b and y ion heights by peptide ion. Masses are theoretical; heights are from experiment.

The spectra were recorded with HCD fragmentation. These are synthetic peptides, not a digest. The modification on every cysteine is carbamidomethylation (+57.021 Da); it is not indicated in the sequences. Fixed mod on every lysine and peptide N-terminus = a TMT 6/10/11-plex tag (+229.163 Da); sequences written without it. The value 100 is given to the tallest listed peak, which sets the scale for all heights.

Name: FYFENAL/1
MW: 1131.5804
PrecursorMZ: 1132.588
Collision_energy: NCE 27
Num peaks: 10
317.182 1 y3
377.239 63 b1
446.225 1 y4
540.302 79 b2
593.293 1 y5
687.370 61 b3
756.356 4 y6
816.413 98 b4
930.456 92 b5
1001.493 100 b6

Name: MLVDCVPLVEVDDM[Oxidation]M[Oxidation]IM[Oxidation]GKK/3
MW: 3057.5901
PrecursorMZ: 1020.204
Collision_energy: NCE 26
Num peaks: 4
672.876 50 y7^2+
688.390 50 b4
730.390 50 y8^2+
947.489 100 b6

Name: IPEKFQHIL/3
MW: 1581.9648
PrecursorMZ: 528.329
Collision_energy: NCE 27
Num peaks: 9
245.186 14 y2
343.254 8 b1
382.245 10 y3
463.807 16 b4^2+
507.819 2 y6^2+
537.342 14 b5^2+
601.371 100 b6^2+
620.866 4 y8^2+
669.900 68 b7^2+

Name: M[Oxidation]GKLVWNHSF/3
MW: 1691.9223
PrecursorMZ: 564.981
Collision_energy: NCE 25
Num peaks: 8
166.086 19 y1
253.118 59 y2
390.177 12 y3
502.322 19 b5^2+
595.362 12 b6^2+
652.383 100 b7^2+
690.299 3 y5
720.913 31 b8^2+

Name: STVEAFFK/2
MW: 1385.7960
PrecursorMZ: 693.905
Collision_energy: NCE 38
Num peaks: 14
317.202 56 b1
376.276 95 y1
418.250 75 b2
517.318 46 b3
523.344 71 y2
646.361 100 b4
670.413 55 y3
717.398 88 b5
741.450 62 y4
864.466 59 b6
870.492 46 y5
969.561 17 y6
1011.535 22 b7
1070.608 18 y7

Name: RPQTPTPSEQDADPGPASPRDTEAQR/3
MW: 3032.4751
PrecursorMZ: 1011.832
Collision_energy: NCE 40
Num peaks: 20
175.119 11 y1
252.132 2 y4^2+
374.215 7 y3
386.271 6 b1
486.746 3 y8^2+
530.263 1 y9^2+
604.305 11 y5
612.333 1 b9^2+
614.307 2 y11^2+
642.818 2 y12^2+
691.345 100 y13^2+
712.430 1 b4
719.332 3 y6
733.875 4 b11^2+
826.908 5 b13^2+
910.531 2 b6
1223.658 2 b9
1381.682 2 y13
1466.744 5 b11
1652.808 11 b13

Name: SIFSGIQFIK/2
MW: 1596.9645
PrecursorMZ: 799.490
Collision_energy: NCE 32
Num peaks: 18
317.202 58 b1
376.276 100 y1
430.286 62 b2
489.360 37 y2
577.355 43 b3
636.428 39 y3
664.387 27 b4
721.408 35 b5
764.487 40 y4
834.492 32 b6
877.571 8 y5
934.592 22 y6
962.551 29 b7
1021.624 26 y7
1109.619 22 b8
1168.693 27 y8
1222.703 18 b9
1281.777 10 y9

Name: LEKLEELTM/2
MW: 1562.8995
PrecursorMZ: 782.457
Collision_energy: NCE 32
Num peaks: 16
150.058 2 y1
251.106 7 y2
343.254 9 b1
471.823 8 b4^2+
472.297 7 b2
536.344 34 b5^2+
600.866 95 b6^2+
657.408 100 b7^2+
707.932 79 b8^2+
829.555 3 b3
942.639 3 b4
1071.681 4 b5
1092.617 7 y7
1200.724 8 b6
1221.660 8 y8
1313.808 4 b7